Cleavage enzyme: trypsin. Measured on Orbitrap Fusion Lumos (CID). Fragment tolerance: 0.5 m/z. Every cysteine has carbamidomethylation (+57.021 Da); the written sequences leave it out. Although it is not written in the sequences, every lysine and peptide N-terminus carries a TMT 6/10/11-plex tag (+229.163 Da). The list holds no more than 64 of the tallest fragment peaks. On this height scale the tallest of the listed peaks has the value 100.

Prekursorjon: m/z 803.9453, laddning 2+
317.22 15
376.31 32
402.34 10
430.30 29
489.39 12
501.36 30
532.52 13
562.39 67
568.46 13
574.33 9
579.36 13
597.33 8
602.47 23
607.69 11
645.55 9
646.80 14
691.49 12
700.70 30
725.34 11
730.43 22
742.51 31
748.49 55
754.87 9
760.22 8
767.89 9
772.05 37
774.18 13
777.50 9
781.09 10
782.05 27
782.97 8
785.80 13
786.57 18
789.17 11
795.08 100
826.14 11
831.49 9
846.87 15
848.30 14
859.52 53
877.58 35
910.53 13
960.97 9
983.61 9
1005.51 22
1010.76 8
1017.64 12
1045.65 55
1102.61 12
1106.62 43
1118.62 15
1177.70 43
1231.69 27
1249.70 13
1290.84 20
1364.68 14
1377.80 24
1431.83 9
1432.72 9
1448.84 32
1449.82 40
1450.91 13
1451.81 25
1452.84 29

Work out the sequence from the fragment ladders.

The precursor ion at m/z 803.9453 carries charge 2+, so its neutral mass is 1605.876 Da.

The y series is read from the C-terminus and starts from water plus a proton (19.018):
y1 376.31: +357.29 = K(+229.16)
y2 562.39: +186.08 = W
y3 691.49: +129.10 = E
y4 748.49: +57.00 = G
y5 877.58: +129.09 = E
y6 1005.51: +127.93 = Q
y7 1106.62: +101.11 = T
y8 1177.70: +71.08 = A
y9 1290.84: +113.14 = L/I
Mass difference, last y ion to MH+: 316.04 = S with the terminal +229.16

b ladder, read from the N-terminal end, beginning with a proton (1.007):
b1 317.22: +316.21 = S with the terminal +229.16
b2 430.30: +113.08 = L/I
b3 501.36: +71.06 = A
b4 602.47: +101.11 = T
b6 859.52: +257.05 = a mass that would fit A + W, or C(+57.02) + P, or E + Q, or R + T
b(n) 1045.65: +186.13 = a mass that would fit W, or A + D, or E + G, or S + V
b(n) 1231.69: +186.04 = W
Delta mass, final b ion to full peptide (MH+ minus water): 357.18 = K(+229.16)

This spectrum was matched to SLATQEGEWK, which has a computed mass of 1605.877 Da. The masses do not tell L from I, so that choice is not read from the ladders.

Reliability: very high
Peak identities:
- prec-H2O++, 795.08
- y2, 562.39
- b8, 1045.65
- y4, 748.49
- b6, 859.52
- y8, 1177.70
- y7, 1106.62
- y5, 877.58
- y1, 376.31
- b3, 501.36
- b2, 430.30
- b9, 1231.69
- b4, 602.47
- b5 or y4-H2O, 730.43
- y6, 1005.51
- y9, 1290.84
- b1, 317.22
- a8, 1017.64
- y3, 691.49
- a2, 402.34
- a6, 831.49